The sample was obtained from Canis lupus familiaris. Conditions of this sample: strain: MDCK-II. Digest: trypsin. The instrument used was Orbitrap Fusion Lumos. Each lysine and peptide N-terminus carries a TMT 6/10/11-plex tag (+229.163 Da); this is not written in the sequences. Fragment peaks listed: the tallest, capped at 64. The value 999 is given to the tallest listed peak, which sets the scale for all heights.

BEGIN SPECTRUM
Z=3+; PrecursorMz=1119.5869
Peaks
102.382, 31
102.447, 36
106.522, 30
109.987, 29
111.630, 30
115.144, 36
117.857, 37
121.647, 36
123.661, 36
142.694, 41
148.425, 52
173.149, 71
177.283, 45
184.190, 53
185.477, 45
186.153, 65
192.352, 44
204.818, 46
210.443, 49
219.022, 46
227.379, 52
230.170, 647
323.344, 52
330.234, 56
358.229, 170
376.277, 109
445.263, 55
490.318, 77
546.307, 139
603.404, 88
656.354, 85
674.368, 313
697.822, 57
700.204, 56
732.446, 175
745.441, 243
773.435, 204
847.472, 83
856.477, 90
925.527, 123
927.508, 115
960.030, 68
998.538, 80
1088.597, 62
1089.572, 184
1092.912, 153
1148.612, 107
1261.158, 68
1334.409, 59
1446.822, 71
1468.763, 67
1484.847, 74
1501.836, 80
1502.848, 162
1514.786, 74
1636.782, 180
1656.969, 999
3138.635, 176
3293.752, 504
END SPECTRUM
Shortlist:
1) QSTQVM[+15.9949]AASMSAFDPLKNQDEINK, more likely than not, 65%
2) QSTQVMAASM[+15.9949]SAFDPLKNQDEINK, less likely, 30%
Too few site-determining ions to place the modification firmly.
Observed mass: 3355.739 Da
Marked peaks, assuming the first:
mz,ion
230.170,tag ion
330.234,a1
358.229,b1
376.277,y1
445.263,b2
490.318,y2
546.307,b3
603.404,y3
656.354,b4-H2O
674.368,b4
732.446,y4
745.441,a5
773.435,b5
847.472,y5
856.477,b6-CH4SO
925.527,int PLKNQD
927.508,b7-CH4SO
960.030,y12++
1089.572,y7
1446.822,y8
1636.782,b14-CH4SO
1656.969,y10